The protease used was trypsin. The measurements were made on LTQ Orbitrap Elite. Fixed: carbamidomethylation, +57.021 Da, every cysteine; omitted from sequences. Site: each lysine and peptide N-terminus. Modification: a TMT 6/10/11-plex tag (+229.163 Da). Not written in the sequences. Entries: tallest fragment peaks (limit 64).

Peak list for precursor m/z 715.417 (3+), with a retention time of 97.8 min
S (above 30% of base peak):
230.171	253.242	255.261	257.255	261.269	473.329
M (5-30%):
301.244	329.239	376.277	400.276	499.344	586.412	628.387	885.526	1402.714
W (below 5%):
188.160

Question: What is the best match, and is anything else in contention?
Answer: {"VAVECKNPSDLPK": "secure"}

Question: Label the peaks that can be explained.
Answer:
| m/z | ion |
|---|---|
| 230.17 | cleaved tag |
| 301.24 | a1 |
| 329.24 | b1 |
| 376.28 | y1 |
| 400.28 | b2 |
| 473.33 | y2 |
| 499.34 | b3 |
| 586.41 | y3 |
| 628.39 | b4 |
| 885.53 | y6 |

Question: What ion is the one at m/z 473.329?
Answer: m/z 473.329 represents y2, namely the last 2 residues (PK), charge 1+.

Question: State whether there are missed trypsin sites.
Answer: 1 missed, following K6.

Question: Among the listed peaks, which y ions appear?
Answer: y1, y2, y3 and y6.

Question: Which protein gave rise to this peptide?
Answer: Elongation factor 2 (MGAL_10B026869, A0A8B6EYD8), residues 491 to 503.